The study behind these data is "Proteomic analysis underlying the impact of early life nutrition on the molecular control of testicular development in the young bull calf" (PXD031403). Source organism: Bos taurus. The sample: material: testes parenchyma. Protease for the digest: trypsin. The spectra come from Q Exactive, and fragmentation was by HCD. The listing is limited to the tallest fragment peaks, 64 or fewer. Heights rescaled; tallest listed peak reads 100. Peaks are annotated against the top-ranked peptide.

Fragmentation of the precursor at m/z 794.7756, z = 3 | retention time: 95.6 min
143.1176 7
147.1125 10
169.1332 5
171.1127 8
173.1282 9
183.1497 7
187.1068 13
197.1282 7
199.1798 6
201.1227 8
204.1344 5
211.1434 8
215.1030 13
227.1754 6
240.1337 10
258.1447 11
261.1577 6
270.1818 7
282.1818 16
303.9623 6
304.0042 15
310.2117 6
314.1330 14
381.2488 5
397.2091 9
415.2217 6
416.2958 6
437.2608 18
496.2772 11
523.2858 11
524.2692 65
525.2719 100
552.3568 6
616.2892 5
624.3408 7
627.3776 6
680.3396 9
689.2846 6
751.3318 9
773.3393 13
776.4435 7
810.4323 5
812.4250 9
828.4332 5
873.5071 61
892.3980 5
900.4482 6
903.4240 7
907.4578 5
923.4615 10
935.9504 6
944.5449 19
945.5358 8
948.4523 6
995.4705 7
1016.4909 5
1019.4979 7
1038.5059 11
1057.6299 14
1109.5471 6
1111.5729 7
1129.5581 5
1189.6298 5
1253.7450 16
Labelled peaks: 147.1125: y1, 776.4435: y8, 873.5071: y9, 437.2608: y9++, 944.5449: y10, 1057.6299: y11, 1253.7450: y13, 627.3776: y13++, 215.1030: b2, 415.2217: b4, 828.4332: b8, 1129.5581: b11, 397.2091: b4-H2O, 496.2772: b5-H2O, 810.4323: b8-H2O, 1111.5729: b11-H2O, 187.1068: a2, 270.1818: int(GVL), 282.1818: int(LAP), 310.2117: int(PVL), 381.2488: int(APVL)
Proposed peptide: DVLSVSQVTEAPVLAPTSTAGVLK, highly likely
Chemical formula: C105H180N26O36
Mass error: -0.2 ppm
Explained intensity: 35%
Cleavages seen: 9 of 23
Source protein: non-specific serine/threonine protein kinase (WNK1, E1BN63)
Organism: Bos taurus
Order not shown by the fragments: D1-V2, L3-S4, V5-V8, T9-A11, P12-V13, T17-L23